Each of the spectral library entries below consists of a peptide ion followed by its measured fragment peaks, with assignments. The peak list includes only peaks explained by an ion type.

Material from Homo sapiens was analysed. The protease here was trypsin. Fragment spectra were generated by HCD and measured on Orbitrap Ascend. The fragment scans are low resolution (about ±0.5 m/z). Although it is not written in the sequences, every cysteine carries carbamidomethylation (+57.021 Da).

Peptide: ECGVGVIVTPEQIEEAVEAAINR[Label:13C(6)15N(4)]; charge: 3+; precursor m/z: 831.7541
185.0:25 (y1)
299.1:15 (y2)
329.1:16 (b3-H2O)
412.2:32 (y3)
428.1:27 (b4-H2O)
483.3:41 (y4)
485.2:35 (b5-H2O)
503.1:18 (b5)
554.3:66 (y5)
556.3:16 (y10^2)
574.3:22 (a6)
584.3:39 (b6-H2O)
602.4:39 (b6)
683.4:100 (y6)
684.3:18 (y6 M+1)
697.4:24 (b7-H2O)
715.4:28 (b7)
782.5:76 (y7)
789.8:18 (y14^2)
814.4:37 (b8)
840.6:27 (y15^2)
853.5:65 (y8)
854.5:16 (y8 M+1)
915.5:30 (b9)
982.6:66 (y9)
1093.7:18 (y21-H2O^2 or y10-H2O)
1111.6:86 (y10)
1224.7:32 (y11)
1269.6:21 (b12)
1578.8:21 (y14)
Certainty: 0.99

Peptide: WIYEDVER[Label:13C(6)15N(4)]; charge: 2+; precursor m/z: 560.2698
136.1:4 (immonium Y)
185.0:8 (y1)
272.1:43 (a2)
300.1:5 (b2)
314.2:2 (y2)
413.2:14 (y3)
528.3:11 (y4)
639.3:3 (y5-H2O)
657.4:17 (y5)
802.4:2 (y6-H2O)
820.5:100 (y6)
933.5:20 (y7)
Certainty: 0.99

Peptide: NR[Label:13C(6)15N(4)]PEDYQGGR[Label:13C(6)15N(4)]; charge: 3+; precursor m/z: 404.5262
136.1:59 (immonium Y)
167.1:14 (y1-H2O)
185.1:14 (y1)
224.1:3 (y2-H2O)
242.1:4 (y2)
264.1:16 (b2-NH3)
281.1:21 (b2)
299.2:42 (y3)
311.7:4 (b5^2)
410.2:33 (y4-NH3)
427.2:26 (y4)
428.0:3 (y4 M+1)
507.3:9 (b4)
590.3:6 (y5)
622.3:100 (b5)
623.4:5 (b5 M+1)
705.4:3 (y6)
785.3:8 (b6)
Certainty: 0.99

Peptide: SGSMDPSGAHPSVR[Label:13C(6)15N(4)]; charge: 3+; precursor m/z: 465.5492
143.1:15 (y2^2)
145.1:14 (b2)
185.1:15 (y1)
232.1:13 (b3)
303.1:9 (y5^2)
367.2:10 (y7^2)
371.2:5 (y3)
401.7:9 (y8-H2O^2)
410.7:25 (y8^2)
459.3:100 (y9^2)
468.3:83 (y4)
469.3:4 (y4 M+1)
478.2:4 (b5)
516.7:21 (y10^2)
582.3:4 (y11^2)
605.4:25 (y5)
676.4:8 (y6)
733.5:28 (y7)
802.4:5 (y8-H2O)
820.5:33 (y8)
917.5:25 (y9)
1032.5:5 (y10)
Certainty: 0.99

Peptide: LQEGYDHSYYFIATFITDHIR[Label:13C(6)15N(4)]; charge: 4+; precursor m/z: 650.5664
185.2:28 (y1)
186.1:71 (b3^2)
225.1:28 (b2-NH3)
242.1:33 (b2)
298.2:16 (y2)
435.3:67 (y3)
456.4:16 (y7^2)
533.3:16 (y4-NH3)
542.3:17 (y9^2)
550.3:47 (y4)
632.1:14 (y15^3)
633.3:15 (y5-H2O)
688.4:17 (b6-H2O)
764.5:100 (y6)
911.6:88 (y7)
1012.6:92 (y8)
1013.6:14 (y8 M+1)
1065.6:17 (y9-H2O or a9)
1083.7:87 (y9)
1084.6:14 (y9 M+1)
1403.6:16 (b11)
Certainty: 0.99